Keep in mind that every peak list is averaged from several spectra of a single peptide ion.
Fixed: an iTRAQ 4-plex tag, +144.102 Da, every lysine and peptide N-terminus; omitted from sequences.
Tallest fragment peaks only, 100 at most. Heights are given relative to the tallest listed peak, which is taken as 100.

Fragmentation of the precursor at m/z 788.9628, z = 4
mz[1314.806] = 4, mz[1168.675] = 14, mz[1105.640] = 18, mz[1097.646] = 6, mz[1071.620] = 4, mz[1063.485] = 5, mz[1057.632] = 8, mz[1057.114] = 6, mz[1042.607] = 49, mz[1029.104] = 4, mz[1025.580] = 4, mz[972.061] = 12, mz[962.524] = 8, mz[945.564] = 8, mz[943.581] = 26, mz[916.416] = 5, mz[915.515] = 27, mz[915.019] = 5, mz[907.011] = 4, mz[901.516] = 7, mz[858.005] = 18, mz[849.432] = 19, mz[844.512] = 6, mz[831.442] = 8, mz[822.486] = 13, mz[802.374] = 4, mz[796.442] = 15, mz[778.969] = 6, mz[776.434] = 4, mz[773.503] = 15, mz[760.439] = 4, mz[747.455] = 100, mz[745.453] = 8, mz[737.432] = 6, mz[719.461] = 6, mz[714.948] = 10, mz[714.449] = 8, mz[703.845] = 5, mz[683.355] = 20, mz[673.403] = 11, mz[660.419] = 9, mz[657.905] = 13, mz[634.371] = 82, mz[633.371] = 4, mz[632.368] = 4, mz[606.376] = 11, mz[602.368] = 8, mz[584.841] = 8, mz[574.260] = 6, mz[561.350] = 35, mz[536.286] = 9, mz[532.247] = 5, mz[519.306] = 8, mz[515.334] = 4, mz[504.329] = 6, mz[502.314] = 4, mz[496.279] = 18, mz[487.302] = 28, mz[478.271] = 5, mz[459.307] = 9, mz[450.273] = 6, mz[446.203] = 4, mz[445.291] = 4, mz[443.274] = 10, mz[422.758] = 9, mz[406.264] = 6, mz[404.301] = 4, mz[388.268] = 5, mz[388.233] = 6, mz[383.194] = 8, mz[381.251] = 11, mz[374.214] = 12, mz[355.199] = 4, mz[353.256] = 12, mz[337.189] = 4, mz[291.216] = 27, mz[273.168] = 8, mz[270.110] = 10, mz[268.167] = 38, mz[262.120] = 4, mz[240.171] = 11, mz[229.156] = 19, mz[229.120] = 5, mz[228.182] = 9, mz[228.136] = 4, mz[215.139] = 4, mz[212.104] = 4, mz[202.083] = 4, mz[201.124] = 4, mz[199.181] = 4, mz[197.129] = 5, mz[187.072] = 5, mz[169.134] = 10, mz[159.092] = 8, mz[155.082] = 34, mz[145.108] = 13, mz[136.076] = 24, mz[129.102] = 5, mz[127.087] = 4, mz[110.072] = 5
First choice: QTIFLPVPGLIDASELKPGDLVGVNK
Confidence: 0.99
Modifications: only the fixed ones; Formula: C137[13C]9H242N33[15N]3O40; Cleavages seen: 22 of 25; Stretches of unproven order: P18-D20, V24-N25
Peak annotations:
m/z 747.455: b5
m/z 634.371: b4
m/z 1042.607: y9
m/z 268.167: PGL internal
m/z 561.350: y4
m/z 155.082: PG internal
m/z 487.302: b3
m/z 915.515: y15^2
m/z 291.216: y1
m/z 943.581: b7
m/z 496.279: PGLID internal
m/z 858.005: y14^2
m/z 1105.640: y19^2
m/z 773.503: y6
m/z 657.905: y10^2
m/z 822.486: y13^2
m/z 145.108: cleaved tag
m/z 374.214: b2
m/z 972.061: y16^2
m/z 381.251: PGLI internal
m/z 606.376: a4
m/z 270.110: PGD internal
m/z 169.134: PV-CO internal
m/z 714.948: y11^2 M+1
m/z 660.419: y5
m/z 459.307: a3
m/z 273.168: b1
m/z 602.368: SELK internal
m/z 1057.632: y18^2 M+1
m/z 714.449: y11^2
m/z 383.194: PGDL internal
m/z 504.329: y3
m/z 1057.114: y18^2
m/z 844.512: b6
m/z 778.969: y12^2
m/z 737.432: y19^3
m/z 719.461: a5
m/z 1097.646: b9
m/z 388.233: y2-NH3
m/z 197.129: PV internal
m/z 187.072: DA internal
m/z 229.120: ID internal
m/z 907.011: y15-NH3^2
m/z 215.139: TI internal
m/z 1025.580: y9-NH3
m/z 1314.806: y10
m/z 515.334: ELK internal
m/z 201.124: ID-CO internal
m/z 127.087: PG-CO internal

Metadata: Organism of origin: Plasmodium falciparum. Fragmented by HCD.